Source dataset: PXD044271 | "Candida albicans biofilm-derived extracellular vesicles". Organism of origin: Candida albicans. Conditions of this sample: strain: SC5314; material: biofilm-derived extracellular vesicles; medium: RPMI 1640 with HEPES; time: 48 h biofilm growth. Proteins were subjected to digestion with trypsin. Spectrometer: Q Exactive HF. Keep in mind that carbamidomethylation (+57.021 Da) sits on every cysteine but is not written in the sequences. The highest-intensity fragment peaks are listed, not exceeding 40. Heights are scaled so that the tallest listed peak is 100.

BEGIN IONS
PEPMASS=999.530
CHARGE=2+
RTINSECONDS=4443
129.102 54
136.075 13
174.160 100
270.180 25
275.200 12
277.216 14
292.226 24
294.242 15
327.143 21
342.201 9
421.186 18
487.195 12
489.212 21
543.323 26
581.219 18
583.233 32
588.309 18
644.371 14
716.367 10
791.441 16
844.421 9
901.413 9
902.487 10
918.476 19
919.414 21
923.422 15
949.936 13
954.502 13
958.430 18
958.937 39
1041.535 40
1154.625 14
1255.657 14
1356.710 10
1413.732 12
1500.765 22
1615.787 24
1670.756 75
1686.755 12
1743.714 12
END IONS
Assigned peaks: a2 = 129.10, Y immonium = 136.08, b3 = 270.18, internal LLD = 342.20, y5 = 543.32, y6 = 644.37, y7 = 791.44, y8 = 954.50, y9 = 1041.54, y10 = 1154.63, y11 = 1255.66, y12 = 1356.71, y13 = 1413.73, y14 = 1500.77, y15 = 1615.79
Rank 1: GVLLDSGTTISYFTPSIAR [confident]
Explained intensity: 35%; Bond coverage: 12 of 18; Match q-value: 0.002; From protein: Secreted aspartic protease 6 (SAP6, Q5AC08); Neutral mass: 1997.045 Da